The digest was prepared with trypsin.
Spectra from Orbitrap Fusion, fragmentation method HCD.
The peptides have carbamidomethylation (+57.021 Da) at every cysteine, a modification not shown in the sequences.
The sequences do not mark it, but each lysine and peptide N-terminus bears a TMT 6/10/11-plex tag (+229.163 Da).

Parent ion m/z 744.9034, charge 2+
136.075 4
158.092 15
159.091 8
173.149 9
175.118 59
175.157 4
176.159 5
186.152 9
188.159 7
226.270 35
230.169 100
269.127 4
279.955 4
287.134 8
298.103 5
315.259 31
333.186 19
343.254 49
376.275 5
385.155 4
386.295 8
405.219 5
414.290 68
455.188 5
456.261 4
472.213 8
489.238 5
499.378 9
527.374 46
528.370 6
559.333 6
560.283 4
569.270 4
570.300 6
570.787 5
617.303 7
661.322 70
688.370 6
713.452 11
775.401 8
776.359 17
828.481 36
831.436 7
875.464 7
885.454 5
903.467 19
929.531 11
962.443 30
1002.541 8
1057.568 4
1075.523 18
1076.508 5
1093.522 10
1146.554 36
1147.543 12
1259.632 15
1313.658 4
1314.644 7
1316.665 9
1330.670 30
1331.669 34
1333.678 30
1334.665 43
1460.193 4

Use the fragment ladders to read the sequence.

The neutral mass is 1487.792 Da for the 2+ precursor at m/z 744.9034.

Here is the y series, read from the C-terminus and starting from water plus a proton (19.018):
y1 175.118: +156.100 = R
y(n) 489.238: +314.120 = a gap that may be Q + W (this step gives no order)
y(n) 560.283: +71.045 = A
y(n) 661.322: +101.039 = T
y(n) 776.359: +115.037 = D
y(n) 962.443: +186.084 = W
y(n) 1075.523: +113.080 = L/I
y(n) 1146.554: +71.031 = A
Final y -> MH+: 342.25 = L/I with the terminal +229.16

Stepping through the b ions from the N-terminus, beginning from a proton (1.007):
b1 343.254: +342.247 = L/I with the terminal +229.16
b2 414.290: +71.036 = A
b3 527.374: +113.084 = L/I
b4 713.452: +186.078 = W
b5 828.481: +115.029 = D
b6 929.531: +101.050 = T

Partial sequence: LALWDTA[314.120]R. Any L could be I.

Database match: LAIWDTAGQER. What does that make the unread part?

GQE accounts for the 314.120 gap (calc. 314.123).
The peptide's calculated mass is 1487.794 Da.

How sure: almost certain
Assignments: 158.09 -> y1-NH3 | 159.09 -> Imm-W | 175.12 -> y1 | 230.17 -> whole tag | 287.13 -> y2-NH3 | 315.26 -> a1 | 343.25 -> b1 | 386.30 -> a2 | 414.29 -> b2 | 472.21 -> y4-NH3 | 489.24 -> y4 | 499.38 -> a3 | 527.37 -> b3 | 560.28 -> y5 | 661.32 -> y6 | 713.45 -> b4 | 776.36 -> y7 | 828.48 -> b5 | 929.53 -> b6 | 962.44 -> y8 | 1057.57 -> b8 | 1075.52 -> y9 | 1146.55 -> y10